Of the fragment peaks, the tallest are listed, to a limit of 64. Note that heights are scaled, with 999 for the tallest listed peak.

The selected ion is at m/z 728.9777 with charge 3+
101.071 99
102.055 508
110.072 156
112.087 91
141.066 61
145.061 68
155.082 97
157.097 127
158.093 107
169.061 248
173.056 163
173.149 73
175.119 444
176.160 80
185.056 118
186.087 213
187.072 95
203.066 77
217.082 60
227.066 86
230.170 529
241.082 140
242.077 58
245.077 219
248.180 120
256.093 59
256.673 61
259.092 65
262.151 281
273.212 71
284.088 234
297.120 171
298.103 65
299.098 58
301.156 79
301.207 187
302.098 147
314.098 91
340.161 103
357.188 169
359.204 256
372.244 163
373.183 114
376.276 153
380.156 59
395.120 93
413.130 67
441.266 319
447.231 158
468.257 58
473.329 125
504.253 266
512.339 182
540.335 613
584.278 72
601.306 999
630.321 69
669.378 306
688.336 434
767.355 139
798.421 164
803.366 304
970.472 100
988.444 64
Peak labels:
175.119 y1
262.151 y2
447.231 y4
504.253 y5
601.306 y6
301.156 y6++
688.336 y7
803.366 y8
988.444 y10
301.207 b1
372.244 b2
767.355 b5
158.093 y1-NH3
373.183 y3-NH3
584.278 y6-NH3
441.266 b3-H3PO4
540.335 b4-H3PO4
669.378 b5-H3PO4
798.421 b6-H3PO4
970.472 b8-H3PO4
273.212 a1
145.061 internal GD-CO
155.082 internal PG
169.061 internal EG-H2O
173.056 internal GD
185.056 internal DS-H2O
186.087 internal GQ
187.072 internal EG
203.066 internal DS
217.082 internal DE-CO
227.066 internal DE-H2O
241.082 internal EE-H2O
245.077 internal DE
259.092 internal EE
284.088 internal EGD-H2O
302.098 internal EGD
340.161 internal PGGQ
101.071 Imm-Q
102.055 Imm-E
112.087 Imm-R-NH3
230.170 tag ion
Leading candidate: [+229.1629]-AAS[+79.9663]VEEGDEGQDSPGGQSR
Reliability: high, 99%
Mods: a TMT 6/10/11-plex tag on the N-terminus and phosphorylation on S3; Chemical formula: C80[13C]4H135N25[15N]O40P; Explained intensity: 78%; From protein: 1-phosphatidylinositol 4,5-bisphosphate phosphodiesterase eta-2 (PLCH2, O75038); Protein positions: 593-611; Measured neutral mass: 2183.911 Da

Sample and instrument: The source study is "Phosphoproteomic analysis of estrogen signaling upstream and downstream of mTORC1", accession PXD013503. The sample was obtained from Homo sapiens. The instrument in this experiment was Q Exactive.